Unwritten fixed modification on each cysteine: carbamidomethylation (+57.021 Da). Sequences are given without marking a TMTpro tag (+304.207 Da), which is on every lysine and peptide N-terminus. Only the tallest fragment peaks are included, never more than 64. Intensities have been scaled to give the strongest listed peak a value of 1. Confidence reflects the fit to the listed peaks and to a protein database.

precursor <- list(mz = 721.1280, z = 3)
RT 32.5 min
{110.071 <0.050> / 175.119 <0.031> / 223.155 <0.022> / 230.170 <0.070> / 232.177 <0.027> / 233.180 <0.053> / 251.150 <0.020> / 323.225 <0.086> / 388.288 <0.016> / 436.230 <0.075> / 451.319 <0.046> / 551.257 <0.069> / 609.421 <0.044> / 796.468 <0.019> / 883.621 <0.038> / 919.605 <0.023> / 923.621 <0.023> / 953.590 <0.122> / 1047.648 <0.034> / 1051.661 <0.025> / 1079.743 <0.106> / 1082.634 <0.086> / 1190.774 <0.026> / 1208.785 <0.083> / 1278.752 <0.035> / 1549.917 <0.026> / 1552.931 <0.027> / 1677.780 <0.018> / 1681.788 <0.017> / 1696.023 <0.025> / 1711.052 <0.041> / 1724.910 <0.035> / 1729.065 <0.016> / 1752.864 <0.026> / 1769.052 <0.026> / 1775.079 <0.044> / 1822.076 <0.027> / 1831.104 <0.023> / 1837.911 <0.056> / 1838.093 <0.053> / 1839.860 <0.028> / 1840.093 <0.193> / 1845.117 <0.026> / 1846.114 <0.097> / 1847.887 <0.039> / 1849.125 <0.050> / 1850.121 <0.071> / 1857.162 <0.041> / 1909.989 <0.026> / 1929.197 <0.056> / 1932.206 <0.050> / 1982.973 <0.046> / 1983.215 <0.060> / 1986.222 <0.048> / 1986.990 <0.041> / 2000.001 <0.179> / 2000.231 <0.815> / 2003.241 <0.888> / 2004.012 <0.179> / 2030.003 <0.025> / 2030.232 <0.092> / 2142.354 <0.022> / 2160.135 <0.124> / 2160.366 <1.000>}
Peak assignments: 451.319 = y1, 883.621 = y2, 1079.743 = y4, 1208.785 = y5, 953.590 = b3, 1082.634 = b4, 1278.752 = b6, 1711.052 = b7, 1190.774 = y5-H2O
Best candidate: TKDEPVKK - very likely
Mods: only the fixed ones | Molecular formula: C73[13C]28H173N15[15N]8O26 | Calculated mass: 2160.3624 Da | Share of listed intensity explained: 10% | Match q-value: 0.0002 | Precursor neutral mass: 2160.362 Da | Order not shown by the fragments: T1-D3, P5-V6

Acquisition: Biological source: Rattus norvegicus. Digestion: trypsin. Instrument used: Q Exactive HF.